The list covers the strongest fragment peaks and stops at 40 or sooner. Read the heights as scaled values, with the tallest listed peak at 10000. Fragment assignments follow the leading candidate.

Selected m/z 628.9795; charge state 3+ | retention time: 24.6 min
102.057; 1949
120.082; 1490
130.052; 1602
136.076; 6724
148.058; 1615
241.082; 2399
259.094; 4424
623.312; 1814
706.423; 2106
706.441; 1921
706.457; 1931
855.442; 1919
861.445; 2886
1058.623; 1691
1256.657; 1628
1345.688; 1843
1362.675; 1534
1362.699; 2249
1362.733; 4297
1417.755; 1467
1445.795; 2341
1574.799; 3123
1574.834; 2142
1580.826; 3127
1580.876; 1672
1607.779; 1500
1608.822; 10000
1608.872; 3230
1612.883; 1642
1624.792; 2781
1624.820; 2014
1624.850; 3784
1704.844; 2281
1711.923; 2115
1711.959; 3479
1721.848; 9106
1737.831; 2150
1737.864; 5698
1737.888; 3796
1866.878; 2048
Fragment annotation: y1+ 148.058, y12+ 1362.699, y14+ 1624.820, y15+ 1721.848, y15++ 861.445, b14+ 1608.822, b15+ 1737.864, y1-H2O+ 130.052, y2-H2O+ 259.094, y12-NH3+ 1345.688, y14-NH3+ 1607.779, y15-NH3+ 1704.844, a14+ 1580.826, parent-NH3+++ 623.312, F immonium 120.082, Y immonium 136.076
Candidates, best first:
1. YPFDFRGARILSGQEE [0.90]
Precursor error: +0.0 ppm; Intensity explained: 51%; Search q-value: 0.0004; Protein's organism: Homo sapiens; Observed mass: 1883.917 Da; Stretches of unproven order: F3-D4, F5-Q14

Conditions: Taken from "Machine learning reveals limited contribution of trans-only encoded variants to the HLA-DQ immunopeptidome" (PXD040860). Sampled organism(s): Homo sapiens. The sample: run type: fraction series; strain: IHW09090; material: HLA-homozygous B lymphoblastoid cells; medium: RPMI with 15% fetal bovine serum and sodium pyruvate; extract: HLA-DQ-bound peptides (SPVL3 antibody affinity eluate); fraction: RP-HPLC fraction 23. Enzyme field: none; sample not digested. Spectra from TripleTOF 5600.